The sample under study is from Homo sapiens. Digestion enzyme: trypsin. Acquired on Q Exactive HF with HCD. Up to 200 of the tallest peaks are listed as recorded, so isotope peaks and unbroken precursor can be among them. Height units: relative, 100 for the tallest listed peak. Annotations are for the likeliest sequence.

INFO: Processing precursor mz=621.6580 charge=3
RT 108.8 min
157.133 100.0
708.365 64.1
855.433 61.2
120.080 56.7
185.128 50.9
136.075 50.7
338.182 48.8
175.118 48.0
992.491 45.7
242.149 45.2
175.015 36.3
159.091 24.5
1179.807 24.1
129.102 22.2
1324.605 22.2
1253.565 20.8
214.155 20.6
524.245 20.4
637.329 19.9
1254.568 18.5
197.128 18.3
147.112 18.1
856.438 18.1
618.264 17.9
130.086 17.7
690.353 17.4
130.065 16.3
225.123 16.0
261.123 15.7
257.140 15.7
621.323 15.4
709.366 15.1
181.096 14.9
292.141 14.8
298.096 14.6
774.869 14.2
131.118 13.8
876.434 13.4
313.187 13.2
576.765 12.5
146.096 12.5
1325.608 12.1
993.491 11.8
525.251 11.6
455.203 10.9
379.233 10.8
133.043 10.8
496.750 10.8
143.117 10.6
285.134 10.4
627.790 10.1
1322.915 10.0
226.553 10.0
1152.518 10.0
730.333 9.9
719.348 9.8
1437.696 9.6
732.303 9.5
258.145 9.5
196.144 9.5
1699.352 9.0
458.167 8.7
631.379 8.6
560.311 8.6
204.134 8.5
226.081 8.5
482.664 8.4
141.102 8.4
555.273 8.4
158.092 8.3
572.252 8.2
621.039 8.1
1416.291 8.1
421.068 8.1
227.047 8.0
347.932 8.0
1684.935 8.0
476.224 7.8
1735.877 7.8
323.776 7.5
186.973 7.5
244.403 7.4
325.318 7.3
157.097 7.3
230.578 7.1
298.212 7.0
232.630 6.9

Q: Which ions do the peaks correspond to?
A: 157.13 (a2), 708.37 (y6), 855.43 (y7), 120.08 (F immonium), 185.13 (b2), 136.08 (Y immonium), 338.18 (y2), 175.12 (y1), 992.49 (y8), 242.15 (IQ internal), 1324.61 (y11), 1253.57 (y10), 214.16 (IQ-28 internal), 524.25 (y4), 637.33 (y5), 1254.57 (y10 13C), 856.44 (y7 13C), 690.35 (y6-18), 257.14 (HF-28 internal), 709.37 (y6 13C), 298.10 (C(+57.02)H internal), 774.87 (y13-17^2+), 313.19 (QLA internal), 576.77 (y9^2+), 1325.61 (y11 13C), 993.49 (y8 13C), 525.25 (y4 13C), 133.04 (C(cam) immonium), 496.75 (y8^2+), 285.13 (HF internal), 1152.52 (y9), 719.35 (y12^2+), 1437.70 (y12), 158.09 (y1-17), 298.21 (b3)

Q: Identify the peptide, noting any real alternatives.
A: ALIQLATC(+57.02)HFALGEYR (confidence 99%)

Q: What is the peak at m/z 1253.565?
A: m/z 1253.565 corresponds to y10, i.e. the last 10 residues (TCHFALGEYR), charge 1+.

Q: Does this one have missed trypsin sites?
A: None present.